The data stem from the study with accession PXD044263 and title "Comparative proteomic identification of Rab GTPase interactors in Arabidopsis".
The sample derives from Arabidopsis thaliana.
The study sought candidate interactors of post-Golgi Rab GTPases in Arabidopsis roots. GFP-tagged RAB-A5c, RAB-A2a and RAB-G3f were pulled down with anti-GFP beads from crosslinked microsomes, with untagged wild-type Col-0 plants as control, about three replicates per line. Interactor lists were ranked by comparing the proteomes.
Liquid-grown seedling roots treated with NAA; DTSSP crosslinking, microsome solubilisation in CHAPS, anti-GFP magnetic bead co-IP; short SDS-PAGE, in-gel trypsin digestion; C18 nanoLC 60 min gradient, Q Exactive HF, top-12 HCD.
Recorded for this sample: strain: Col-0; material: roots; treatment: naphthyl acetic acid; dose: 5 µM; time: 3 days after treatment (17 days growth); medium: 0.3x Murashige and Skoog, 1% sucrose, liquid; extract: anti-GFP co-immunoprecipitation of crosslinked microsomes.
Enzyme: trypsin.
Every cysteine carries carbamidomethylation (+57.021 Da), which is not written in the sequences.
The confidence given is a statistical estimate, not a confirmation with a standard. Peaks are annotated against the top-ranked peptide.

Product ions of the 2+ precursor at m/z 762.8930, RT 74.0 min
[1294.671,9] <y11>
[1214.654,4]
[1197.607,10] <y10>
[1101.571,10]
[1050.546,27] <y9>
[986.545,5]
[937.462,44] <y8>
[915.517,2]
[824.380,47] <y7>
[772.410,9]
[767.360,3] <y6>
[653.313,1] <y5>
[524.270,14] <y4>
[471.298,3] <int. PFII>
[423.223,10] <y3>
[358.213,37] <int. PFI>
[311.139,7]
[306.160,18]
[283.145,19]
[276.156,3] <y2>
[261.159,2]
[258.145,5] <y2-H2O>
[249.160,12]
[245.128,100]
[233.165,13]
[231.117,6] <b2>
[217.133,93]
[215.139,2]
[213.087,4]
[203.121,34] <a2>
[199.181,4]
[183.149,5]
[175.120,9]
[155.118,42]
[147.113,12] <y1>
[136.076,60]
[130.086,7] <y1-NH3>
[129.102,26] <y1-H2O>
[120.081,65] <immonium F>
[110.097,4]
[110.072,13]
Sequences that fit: {"VMPFIIGNETFEK": "99%"}
Elemental formula: C71H109N15O20S; Calculated monoisotopic mass: 1523.7694 Da; Share of listed intensity explained: 45%; Cleavages seen: 11 of 12; Precursor neutral mass: 1523.771 Da